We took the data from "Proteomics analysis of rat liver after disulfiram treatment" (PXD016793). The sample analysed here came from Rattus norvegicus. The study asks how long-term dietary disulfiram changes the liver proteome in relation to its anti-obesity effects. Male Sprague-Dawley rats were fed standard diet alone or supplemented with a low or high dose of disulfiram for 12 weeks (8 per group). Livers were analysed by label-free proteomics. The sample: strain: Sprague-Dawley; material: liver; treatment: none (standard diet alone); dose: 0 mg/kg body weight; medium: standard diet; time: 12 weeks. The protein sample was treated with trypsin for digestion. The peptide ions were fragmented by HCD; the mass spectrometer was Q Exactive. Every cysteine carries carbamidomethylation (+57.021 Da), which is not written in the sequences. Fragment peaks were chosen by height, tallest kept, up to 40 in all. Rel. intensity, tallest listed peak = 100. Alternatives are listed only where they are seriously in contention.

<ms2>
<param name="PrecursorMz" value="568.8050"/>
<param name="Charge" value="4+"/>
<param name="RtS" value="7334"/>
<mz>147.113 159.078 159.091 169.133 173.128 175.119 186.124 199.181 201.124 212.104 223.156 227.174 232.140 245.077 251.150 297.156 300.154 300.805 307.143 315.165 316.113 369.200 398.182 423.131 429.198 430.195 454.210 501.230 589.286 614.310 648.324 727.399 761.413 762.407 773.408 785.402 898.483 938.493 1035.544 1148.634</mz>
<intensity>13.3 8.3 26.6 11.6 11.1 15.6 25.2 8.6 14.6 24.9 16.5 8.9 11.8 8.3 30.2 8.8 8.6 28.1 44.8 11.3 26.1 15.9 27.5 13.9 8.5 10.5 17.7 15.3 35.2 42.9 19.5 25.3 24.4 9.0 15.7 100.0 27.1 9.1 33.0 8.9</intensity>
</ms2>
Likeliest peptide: GKEN(deam)ALLPNWLHLPVGYHGR, 0.99
Calculated monoisotopic mass: 2271.1913 Da
Mass error: -0.2 ppm
Intensity explained: 79%
Bonds covered: 15 of 19
Source protein: Fumarylacetoacetase (Fah, P25093)
Position in protein: 143-162
Taxon: Rattus norvegicus
Residues whose order the peaks leave open: G1-K2, P8-N9, P14-V15, G16-Y17
Explained peaks: 159.09 is imm W, 175.12 is y1+, 186.12 is b2+, 199.18 is int(LL-CO), 212.10 is int(PN), 223.16 is int(LH-CO), 227.17 is int(LL), 232.14 is y2+, 245.08 is int(EN(deam)), 251.15 is int(LH), 297.16 is b3-H2O+, 300.15 is int(N(deam)AL), 315.17 is b3+, 316.11 is int(EN(deam)A), 369.20 is y3+, 398.18 is int(PNW), 429.20 is int(EN(deam)AL), 430.20 is b4+, 501.23 is b5+, 589.29 is y5+, 614.31 is b6+, 648.32 is int(PNWLH), 727.40 is b7+, 761.41 is int(PNWLHL), 773.41 is y13++, 785.40 is y7+, 898.48 is y8+, 938.49 is b9+, 1035.54 is y9+, 1148.63 is y10+